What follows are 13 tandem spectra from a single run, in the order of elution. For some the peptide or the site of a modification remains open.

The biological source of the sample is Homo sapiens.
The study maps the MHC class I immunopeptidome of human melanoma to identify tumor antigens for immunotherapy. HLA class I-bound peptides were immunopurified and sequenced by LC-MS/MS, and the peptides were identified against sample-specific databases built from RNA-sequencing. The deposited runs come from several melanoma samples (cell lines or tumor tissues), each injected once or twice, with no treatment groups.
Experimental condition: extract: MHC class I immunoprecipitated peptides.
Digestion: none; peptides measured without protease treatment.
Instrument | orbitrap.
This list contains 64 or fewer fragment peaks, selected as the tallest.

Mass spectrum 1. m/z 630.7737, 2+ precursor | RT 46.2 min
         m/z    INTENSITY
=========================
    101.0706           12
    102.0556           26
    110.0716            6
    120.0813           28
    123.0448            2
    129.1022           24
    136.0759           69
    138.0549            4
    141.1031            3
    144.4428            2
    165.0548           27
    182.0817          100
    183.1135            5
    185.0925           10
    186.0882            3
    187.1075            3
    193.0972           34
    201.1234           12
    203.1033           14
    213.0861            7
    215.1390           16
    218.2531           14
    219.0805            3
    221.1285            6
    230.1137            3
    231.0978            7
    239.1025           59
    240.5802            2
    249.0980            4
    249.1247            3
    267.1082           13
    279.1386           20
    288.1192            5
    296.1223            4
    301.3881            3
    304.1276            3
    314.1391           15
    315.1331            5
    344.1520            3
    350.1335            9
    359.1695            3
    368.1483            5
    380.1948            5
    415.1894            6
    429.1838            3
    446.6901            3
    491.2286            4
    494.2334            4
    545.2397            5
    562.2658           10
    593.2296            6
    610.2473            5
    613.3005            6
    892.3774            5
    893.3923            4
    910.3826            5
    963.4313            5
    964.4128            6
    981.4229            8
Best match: FTQNAETTEGY [0.95]
Precursor neutral mass: 1259.533 Da
Matched peaks: 101.0706 Q immonium, 102.0556 E immonium, 120.0813 F immonium, 136.0759 Y immonium, 182.0817 y1, 185.0925 int(TT-H2O), 186.0882 int(NA), 203.1033 int(TT), 213.0861 int(ET-H2O), 221.1285 a2, 230.1137 int(TQ), 231.0978 int(ET), 239.1025 y2, 249.1247 b2, 288.1192 int(TEG), 315.1331 int(NAE), 350.1335 y3-H2O, 359.1695 b3-H2O, 368.1483 y3, 491.2286 b4, 545.2397 b5-NH3, 562.2658 b5, 893.3923 b8

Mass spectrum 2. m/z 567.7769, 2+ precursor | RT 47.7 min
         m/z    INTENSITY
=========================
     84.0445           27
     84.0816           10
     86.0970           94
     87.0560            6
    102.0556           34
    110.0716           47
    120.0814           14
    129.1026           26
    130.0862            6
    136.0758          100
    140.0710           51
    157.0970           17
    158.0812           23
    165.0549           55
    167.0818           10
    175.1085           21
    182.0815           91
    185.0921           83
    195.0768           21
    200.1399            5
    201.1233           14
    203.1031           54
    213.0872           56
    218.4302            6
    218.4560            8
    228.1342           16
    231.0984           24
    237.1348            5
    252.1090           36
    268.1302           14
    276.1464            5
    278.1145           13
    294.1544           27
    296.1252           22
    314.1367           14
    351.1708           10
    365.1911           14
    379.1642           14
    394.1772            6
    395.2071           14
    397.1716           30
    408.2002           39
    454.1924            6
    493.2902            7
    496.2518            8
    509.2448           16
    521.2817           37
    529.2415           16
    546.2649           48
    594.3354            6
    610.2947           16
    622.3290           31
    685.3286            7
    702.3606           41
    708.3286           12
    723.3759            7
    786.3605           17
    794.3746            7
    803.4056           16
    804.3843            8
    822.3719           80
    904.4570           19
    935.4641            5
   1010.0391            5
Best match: ETTTGVHNLY [0.98]
Species: Homo sapiens
Precursor neutral mass: 1133.539 Da
Matched peaks: 84.0445 E-H2O immonium, 86.0970 L/I immonium, 87.0560 N immonium, 102.0556 a1, 110.0716 H immonium, 129.1026 int(GV-CO), 136.0758 Y immonium, 157.0970 int(GV), 182.0815 y1, 200.1399 int(NL-CO), 203.1031 a2, 213.0872 b2-H2O, 228.1342 int(NL), 231.0984 b2, 237.1348 int(VH), 252.1090 int(HN), 294.1544 int(GVH), 314.1367 b3-H2O, 365.1911 int(HNL), 395.2071 int(TGVH), 408.2002 int(GVHN), 529.2415 y4-NH3, 546.2649 y4, 685.3286 y6-NH3, 702.3606 y6, 708.3286 b7-H2O, 803.4056 y7, 822.3719 b8-H2O, 904.4570 y8, 935.4641 b9-H2O

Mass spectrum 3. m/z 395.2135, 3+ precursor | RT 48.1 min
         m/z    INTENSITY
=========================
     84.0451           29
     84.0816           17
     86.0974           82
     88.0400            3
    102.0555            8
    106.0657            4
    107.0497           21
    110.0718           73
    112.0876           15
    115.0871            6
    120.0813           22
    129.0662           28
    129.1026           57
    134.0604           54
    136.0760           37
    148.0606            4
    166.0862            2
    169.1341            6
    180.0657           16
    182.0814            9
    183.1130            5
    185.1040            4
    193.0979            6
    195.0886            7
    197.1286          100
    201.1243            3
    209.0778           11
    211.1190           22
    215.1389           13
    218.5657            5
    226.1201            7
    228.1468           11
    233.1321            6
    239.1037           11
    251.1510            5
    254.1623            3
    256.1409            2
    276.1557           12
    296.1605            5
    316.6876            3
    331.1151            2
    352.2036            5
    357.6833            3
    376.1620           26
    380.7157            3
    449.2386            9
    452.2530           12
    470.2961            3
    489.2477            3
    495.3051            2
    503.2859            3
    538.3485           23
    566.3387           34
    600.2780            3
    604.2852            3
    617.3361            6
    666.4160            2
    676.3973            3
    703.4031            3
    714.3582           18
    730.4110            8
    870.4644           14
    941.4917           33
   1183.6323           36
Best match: EIARPQIHGY [0.99]
Species: Homo sapiens
Precursor neutral mass: 1182.619 Da
Matched peaks: 84.0451 E-H2O immonium, 86.0974 L/I immonium, 102.0555 a1, 110.0718 H immonium, 112.0876 R-NH3 immonium, 136.0760 Y immonium, 182.0814 y1, 215.1389 a2, 239.1037 y2, 296.1605 b3-H2O, 357.6833 y6++, 376.1620 y3, 489.2477 y4, 495.3051 int(RPQI), 600.2780 y5-NH3, 714.3582 y6, 870.4644 y7, 941.4917 y8, 1183.6323 parent

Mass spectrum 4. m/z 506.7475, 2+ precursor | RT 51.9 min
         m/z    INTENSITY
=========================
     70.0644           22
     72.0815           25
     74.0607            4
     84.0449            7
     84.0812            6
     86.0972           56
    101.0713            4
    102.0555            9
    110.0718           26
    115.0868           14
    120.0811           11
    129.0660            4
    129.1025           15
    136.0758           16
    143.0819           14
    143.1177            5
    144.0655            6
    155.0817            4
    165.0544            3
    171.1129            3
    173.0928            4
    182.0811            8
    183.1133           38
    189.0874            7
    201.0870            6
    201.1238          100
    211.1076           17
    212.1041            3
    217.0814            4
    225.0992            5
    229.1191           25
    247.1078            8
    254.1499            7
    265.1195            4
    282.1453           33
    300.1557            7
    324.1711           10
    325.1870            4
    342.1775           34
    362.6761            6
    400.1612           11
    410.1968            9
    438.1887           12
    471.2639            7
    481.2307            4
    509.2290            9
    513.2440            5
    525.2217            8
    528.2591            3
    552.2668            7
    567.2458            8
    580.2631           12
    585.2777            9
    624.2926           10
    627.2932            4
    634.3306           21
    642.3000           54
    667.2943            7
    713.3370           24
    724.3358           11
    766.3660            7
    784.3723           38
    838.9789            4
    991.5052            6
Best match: EVAAGGWHSV [0.99]
Species: Homo sapiens
Precursor neutral mass: 1011.480 Da
Matched peaks: 72.0815 V immonium, 84.0449 E-H2O immonium, 101.0713 int(AG-CO), 102.0555 a1, 110.0718 H immonium, 115.0868 int(AA-CO), 129.0660 int(AG), 143.0819 int(AA), 143.1177 int(VA-CO), 171.1129 int(VA), 201.1238 a2, 211.1076 b2-H2O, 225.0992 int(HS), 229.1191 b2, 282.1453 b3-H2O, 300.1557 b3, 342.1775 y3, 438.1887 int(GGWH), 528.2591 y4, 585.2777 y5, 624.2926 y6-H2O, 642.3000 y6, 713.3370 y7, 766.3660 y8-H2O, 784.3723 y8

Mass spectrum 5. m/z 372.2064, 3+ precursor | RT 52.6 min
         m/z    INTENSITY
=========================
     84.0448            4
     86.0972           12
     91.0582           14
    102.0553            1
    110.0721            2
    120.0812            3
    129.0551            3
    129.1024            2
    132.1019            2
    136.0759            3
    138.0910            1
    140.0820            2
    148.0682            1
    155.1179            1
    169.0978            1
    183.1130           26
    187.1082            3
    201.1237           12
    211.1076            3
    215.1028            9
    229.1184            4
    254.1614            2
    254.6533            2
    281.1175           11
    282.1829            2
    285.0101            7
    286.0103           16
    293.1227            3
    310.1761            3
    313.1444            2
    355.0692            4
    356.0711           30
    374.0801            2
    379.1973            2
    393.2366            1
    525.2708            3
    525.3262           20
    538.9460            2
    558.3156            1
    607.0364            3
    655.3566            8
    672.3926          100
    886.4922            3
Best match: unknown
Precursor neutral mass: 1113.597 Da

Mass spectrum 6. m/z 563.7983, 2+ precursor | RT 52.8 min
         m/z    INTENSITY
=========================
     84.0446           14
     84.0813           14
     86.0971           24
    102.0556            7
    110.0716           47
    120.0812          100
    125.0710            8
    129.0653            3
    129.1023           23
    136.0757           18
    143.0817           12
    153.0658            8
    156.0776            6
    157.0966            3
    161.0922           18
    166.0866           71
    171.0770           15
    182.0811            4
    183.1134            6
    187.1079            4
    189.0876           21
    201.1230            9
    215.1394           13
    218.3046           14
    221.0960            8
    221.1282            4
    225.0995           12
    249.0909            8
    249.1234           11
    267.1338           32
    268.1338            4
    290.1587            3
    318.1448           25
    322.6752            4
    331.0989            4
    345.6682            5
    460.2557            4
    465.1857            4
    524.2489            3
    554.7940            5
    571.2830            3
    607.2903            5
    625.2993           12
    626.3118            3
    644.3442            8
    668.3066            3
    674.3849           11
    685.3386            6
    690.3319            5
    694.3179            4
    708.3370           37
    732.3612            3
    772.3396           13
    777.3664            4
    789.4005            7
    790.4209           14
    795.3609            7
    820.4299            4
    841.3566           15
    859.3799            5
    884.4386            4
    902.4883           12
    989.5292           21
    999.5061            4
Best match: none found
Precursor neutral mass: 1125.582 Da

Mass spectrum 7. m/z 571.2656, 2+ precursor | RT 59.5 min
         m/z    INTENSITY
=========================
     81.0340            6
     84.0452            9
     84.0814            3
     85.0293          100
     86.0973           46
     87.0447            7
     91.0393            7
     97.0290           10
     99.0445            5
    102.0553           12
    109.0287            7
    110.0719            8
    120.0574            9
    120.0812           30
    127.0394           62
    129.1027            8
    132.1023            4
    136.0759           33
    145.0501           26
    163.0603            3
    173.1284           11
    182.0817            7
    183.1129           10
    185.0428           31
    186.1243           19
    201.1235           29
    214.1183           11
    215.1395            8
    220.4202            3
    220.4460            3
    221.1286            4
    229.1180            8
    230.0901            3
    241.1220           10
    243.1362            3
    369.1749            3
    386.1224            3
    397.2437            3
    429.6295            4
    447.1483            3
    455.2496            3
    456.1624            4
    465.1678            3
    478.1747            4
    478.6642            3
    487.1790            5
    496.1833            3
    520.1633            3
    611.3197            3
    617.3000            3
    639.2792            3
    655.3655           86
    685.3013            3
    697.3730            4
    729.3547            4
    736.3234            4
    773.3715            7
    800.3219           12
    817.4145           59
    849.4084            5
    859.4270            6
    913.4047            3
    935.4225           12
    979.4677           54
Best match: no peptide assigned
Precursor neutral mass: 1140.517 Da

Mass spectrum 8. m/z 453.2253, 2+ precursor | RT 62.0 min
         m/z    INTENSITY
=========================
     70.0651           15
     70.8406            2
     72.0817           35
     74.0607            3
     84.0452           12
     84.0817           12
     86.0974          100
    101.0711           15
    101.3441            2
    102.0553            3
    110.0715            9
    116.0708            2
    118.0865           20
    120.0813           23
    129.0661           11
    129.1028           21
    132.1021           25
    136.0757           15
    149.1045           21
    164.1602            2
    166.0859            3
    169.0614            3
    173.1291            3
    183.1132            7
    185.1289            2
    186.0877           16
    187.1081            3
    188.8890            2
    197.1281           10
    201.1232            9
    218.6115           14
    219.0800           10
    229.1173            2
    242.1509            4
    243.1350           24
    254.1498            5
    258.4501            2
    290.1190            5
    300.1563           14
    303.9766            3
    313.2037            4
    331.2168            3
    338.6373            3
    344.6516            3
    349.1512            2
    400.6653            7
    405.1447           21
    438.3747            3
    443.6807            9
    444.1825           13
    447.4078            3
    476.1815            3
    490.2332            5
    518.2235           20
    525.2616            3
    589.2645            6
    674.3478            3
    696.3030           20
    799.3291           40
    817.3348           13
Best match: M[+15.9949]AADIAGQL [0.90]
Species: Homo sapiens
Precursor neutral mass: 904.436 Da
Matched peaks: 84.0452 Q-NH3 immonium, 86.0974 L/I immonium, 101.0711 Q immonium, 132.1021 y1, 219.0800 b2, 242.1509 y2-H2O, 243.1350 y2-NH3, 290.1190 b3, 300.1563 y3-NH3, 405.1447 b4, 490.2332 a5, 518.2235 b5, 589.2645 b6

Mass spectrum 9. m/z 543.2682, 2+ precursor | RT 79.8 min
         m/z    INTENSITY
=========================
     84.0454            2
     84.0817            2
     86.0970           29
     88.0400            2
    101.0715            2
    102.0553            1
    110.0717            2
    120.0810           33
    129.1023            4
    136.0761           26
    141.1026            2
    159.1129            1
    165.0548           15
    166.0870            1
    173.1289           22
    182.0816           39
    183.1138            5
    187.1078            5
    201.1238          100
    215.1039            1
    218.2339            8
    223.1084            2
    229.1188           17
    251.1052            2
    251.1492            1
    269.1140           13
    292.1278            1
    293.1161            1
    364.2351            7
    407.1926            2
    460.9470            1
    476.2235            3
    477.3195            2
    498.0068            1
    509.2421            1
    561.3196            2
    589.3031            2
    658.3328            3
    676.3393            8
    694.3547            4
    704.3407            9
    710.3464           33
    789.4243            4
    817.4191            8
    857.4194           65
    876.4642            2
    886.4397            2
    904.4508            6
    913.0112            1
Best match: DLFGRDLSY [0.95]
Species: Homo sapiens
Precursor neutral mass: 1084.522 Da
Matched peaks: 86.0970 L/I immonium, 88.0400 a1, 120.0810 F immonium, 136.0761 Y immonium, 182.0816 y1, 201.1238 a2, 229.1188 b2, 251.1052 y2-H2O, 269.1140 y2, 476.2235 int(FGRD), 561.3196 a5, 589.3031 b5, 676.3393 a6, 704.3407 b6, 710.3464 y6, 789.4243 a7, 817.4191 b7, 857.4194 y7, 876.4642 a8, 886.4397 b8-H2O, 904.4508 b8

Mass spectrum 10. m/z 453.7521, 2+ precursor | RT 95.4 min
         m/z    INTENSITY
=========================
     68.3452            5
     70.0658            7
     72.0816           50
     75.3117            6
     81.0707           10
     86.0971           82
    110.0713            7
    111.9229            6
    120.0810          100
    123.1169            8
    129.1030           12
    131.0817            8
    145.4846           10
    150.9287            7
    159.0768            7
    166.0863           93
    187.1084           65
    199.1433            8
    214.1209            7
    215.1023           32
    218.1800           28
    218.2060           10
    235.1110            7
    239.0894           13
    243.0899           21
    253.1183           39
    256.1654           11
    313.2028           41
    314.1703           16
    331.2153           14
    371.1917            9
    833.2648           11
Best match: unidentified
Precursor neutral mass: 905.490 Da

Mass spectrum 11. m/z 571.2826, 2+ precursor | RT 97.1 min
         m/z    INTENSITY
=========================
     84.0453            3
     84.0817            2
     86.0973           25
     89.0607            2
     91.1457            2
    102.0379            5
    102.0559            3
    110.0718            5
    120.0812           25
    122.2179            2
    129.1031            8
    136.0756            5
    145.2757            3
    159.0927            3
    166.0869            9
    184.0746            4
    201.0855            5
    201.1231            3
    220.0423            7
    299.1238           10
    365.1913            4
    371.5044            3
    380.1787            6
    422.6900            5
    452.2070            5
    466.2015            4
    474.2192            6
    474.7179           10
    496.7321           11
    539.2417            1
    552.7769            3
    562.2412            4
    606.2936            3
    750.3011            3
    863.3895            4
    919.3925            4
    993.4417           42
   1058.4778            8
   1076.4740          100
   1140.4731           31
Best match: not identified
Precursor neutral mass: 1140.551 Da

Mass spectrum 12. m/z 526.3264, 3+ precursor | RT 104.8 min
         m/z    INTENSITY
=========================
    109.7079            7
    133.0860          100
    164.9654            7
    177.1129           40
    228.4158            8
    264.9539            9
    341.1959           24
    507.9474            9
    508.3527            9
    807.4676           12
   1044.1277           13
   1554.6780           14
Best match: unassigned
Precursor neutral mass: 1575.957 Da

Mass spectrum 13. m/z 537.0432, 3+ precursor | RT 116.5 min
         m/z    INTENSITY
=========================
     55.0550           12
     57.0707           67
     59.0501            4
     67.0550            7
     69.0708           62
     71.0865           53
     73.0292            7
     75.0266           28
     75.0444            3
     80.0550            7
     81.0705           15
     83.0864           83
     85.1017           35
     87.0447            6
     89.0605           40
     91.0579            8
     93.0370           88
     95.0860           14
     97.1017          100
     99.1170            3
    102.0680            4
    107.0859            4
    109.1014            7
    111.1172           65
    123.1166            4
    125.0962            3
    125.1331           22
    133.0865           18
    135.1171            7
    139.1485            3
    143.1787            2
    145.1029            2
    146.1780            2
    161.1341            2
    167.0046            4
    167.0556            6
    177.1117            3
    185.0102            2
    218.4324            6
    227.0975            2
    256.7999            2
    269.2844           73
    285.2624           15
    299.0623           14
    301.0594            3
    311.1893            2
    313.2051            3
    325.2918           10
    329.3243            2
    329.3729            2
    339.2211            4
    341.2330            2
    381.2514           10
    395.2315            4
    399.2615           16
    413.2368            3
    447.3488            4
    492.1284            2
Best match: no confident match
Precursor neutral mass: 1608.108 Da